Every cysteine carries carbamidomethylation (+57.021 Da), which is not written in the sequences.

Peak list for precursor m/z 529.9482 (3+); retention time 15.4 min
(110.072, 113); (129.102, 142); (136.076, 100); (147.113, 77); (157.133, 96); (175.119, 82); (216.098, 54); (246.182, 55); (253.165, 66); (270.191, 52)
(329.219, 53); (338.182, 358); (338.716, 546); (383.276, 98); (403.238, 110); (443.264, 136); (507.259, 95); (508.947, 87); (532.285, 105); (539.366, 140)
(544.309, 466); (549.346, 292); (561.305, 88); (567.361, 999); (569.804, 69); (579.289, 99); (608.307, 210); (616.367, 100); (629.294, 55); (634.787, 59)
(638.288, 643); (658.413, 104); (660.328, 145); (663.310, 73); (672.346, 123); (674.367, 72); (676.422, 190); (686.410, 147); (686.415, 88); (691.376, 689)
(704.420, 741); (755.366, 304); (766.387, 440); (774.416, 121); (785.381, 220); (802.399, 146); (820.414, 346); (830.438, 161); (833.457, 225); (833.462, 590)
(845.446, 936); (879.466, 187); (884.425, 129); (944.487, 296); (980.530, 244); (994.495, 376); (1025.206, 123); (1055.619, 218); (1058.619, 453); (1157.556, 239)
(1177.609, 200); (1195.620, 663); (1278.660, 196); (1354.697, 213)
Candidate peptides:
1. IRIPSHEFTGGM[+15.9949]VK (confidence 0.99)
Mods: oxidation on M12 | Formula: C70H114N20O20S | Calculated monoisotopic mass: 1586.8239 Da | Mass error: -0.7 ppm | Cleavages seen: 11 of 13 | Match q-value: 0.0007 | Protein: Uncharacterized protein (CHLRE_01g051500v5, A8HNG8) | Residues: 55-68 | Species: Chlamydomonas reinhardtii | Specificity: one end was not made by the enzyme
Matched peaks: 110.07 [imm. H], 129.10 [y_1-H2O], 147.11 [y_1], 216.10 [int(TGG)], 246.18 [y_2], 253.17 [b_2-NH3], 270.19 [b_2], 329.22 [y_3-CH4SO], 383.28 [b_3], 443.26 [y_5-CH4SO], 507.26 [y_5], 532.29 [b_9-H2O++], 539.37 [a_5], 544.31 [y_6-CH4SO], 549.35 [b_5-H2O], 567.36 [b_5], 569.80 [b_10++], 608.31 [y_6], 676.42 [a_6], 686.41 [b_6-H2O], 691.38 [y_7-CH4SO], 704.42 [b_6], 820.41 [y_8-CH4SO], 833.46 [b_7], 884.43 [y_8], 980.53 [b_8], 1177.61 [b_11-H2O], 1195.62 [b_11], 1278.66 [b_12-CH4SO]

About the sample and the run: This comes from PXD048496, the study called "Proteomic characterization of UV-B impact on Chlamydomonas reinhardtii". The sample was sourced from Chlamydomonas reinhardtii. Sample conditions: material: cells, membrane-enriched pellet; treatment: control (UV-B blocked); time: 16 h; medium: High Salt Medium. Digestion protease: trypsin. Instrument for these spectra: Q Exactive HF.